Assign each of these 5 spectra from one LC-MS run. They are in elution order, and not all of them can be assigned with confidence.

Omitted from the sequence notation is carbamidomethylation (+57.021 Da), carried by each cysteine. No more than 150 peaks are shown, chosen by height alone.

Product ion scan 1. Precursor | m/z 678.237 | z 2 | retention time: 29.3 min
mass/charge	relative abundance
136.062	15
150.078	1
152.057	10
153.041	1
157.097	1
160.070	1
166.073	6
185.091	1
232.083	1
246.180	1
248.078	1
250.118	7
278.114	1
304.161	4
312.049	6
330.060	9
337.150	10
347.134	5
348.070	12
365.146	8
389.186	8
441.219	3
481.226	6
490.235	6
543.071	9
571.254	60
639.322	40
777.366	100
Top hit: (pyro)-QS(ph)PSSS(ph)PTHER (moderate, 70%); else (pyro)-QS(ph)PSS(ph)SPTHER (very low, 15%); else (pyro)-QSPS(ph)SS(ph)PTHER (very low, 5%); else (pyro)-QS(ph)PS(ph)SSPTHER (very low, 5%)
The peaks do not settle the modification site.
Protein's organism: Mus musculus
Peak assignments under the best match: y2 304.161, y3 441.219, y5 639.322, y9-H3PO4++ 490.235, b3-H3PO4 278.114, b4-H3PO4 365.146

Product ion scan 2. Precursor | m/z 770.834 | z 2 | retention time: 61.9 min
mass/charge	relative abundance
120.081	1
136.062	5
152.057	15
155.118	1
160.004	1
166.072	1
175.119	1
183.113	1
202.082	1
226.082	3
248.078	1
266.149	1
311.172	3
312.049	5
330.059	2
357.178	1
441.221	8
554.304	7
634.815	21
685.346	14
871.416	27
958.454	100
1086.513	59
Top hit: SSS(ph)IQSWMLHER (low, 60%); else SS(ph)SIQSWMLHER (very low, 20%); else S(ph)SSIQSWMLHER (very low, 15%)
The peaks do not settle the modification site.
Peak assignments under the best match: y1 175.119, y3 441.221, y4 554.304, y5 685.346, y6 871.416, y7 958.454, y8 1086.513, y10-H3PO4++ 634.815, b4-H3PO4 357.178

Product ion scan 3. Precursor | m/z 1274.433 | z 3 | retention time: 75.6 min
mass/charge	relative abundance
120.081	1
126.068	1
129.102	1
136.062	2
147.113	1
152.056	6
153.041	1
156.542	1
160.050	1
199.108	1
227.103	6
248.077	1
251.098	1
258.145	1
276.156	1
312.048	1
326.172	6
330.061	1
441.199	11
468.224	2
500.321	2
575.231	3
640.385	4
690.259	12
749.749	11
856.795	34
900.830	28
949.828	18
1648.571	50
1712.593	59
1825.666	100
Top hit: FSEM(ox)MDHMGGDEDVDLPEVDGADDDS(ph)QDS(ph)DDEK (very low, 20%); else FSEMM(ox)DHMGGDEDVDLPEVDGADDDS(ph)QDS(ph)DDEK (very low, 20%); else FSEMMDHM(ox)GGDEDVDLPEVDGADDDS(ph)QDS(ph)DDEK (very low, 20%); else other (low, 40%)
The peaks do not settle the modification site.
Peak assignments under the best match: y1 147.113, y2 276.156, b13++ 749.749, b15 1712.593, b15++ 856.795, b16 1825.666, y1-H2O 129.102, y2-H2O 258.145, y5-H3PO4 575.231, y6-H3PO4 690.259, y17-H3PO4++ 949.828, int. PE-CO 199.108, int. PE 227.103, int. DLP 326.172, int. PEVD 441.199, F immonium 120.081

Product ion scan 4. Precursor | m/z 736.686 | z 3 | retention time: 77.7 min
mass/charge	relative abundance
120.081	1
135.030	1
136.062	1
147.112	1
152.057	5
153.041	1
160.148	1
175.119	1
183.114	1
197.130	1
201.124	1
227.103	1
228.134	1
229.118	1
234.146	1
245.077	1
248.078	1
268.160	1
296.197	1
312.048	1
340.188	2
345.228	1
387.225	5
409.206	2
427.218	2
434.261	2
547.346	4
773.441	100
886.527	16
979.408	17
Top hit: ATS(ph)PSNNVDEVQIPEISLSK (low, 40%); else ATSPS(ph)NNVDEVQIPEISLSK (very low, 10%); else AT(ph)SPSNNVDEVQIPEISLSK (very low, 5%); else other (low, 45%)
The peaks do not settle the modification site.
Peak assignments under the best match: y1 147.112, y2 234.146, y4 434.261, y5 547.346, y7 773.441, y7++ 387.225, y8 886.527, int. IS-H2O 183.114, int. IS 201.124, int. PE 227.103, int. VQ 228.134, int. EV 229.118, int. DE 245.077, int. IPE 340.188, int. PEIS 427.218

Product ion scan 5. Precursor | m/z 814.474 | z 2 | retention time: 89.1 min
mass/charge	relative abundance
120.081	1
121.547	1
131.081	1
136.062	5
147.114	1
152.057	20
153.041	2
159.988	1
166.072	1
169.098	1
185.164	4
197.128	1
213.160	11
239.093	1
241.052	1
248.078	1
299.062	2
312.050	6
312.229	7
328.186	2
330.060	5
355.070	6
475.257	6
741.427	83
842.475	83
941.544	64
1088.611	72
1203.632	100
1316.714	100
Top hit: VLVLDFVTPTPLGTR (very high, 99%)
PTMs: none
Cleavages seen: 7 of 14
Protein's organism: Mus musculus
Peak assignments: y7 741.427, y8 842.475, y9 941.544, y10 1088.611, y11 1203.632, y12 1316.714, b2 213.160, b3 312.229, a2 185.164, int. VLD 328.186, int. VLDF 475.257, F immonium 120.081

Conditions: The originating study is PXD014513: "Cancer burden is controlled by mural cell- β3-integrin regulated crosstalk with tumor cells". The sample originates from Mus musculus. The study asks how beta3-integrin on mural cells (pericytes) controls paracrine crosstalk with tumor cells. Phosphoproteomes were compared between wild-type and beta3-integrin-null pericytes, and between B16F0 melanoma cells treated for 24 hours with conditioned medium from wild-type or beta3-integrin-null pericytes. Conditions of this sample: extract: TiO2 phosphopeptide enrichment. Protein cleavage by trypsin. Data acquired on Q Exactive Plus.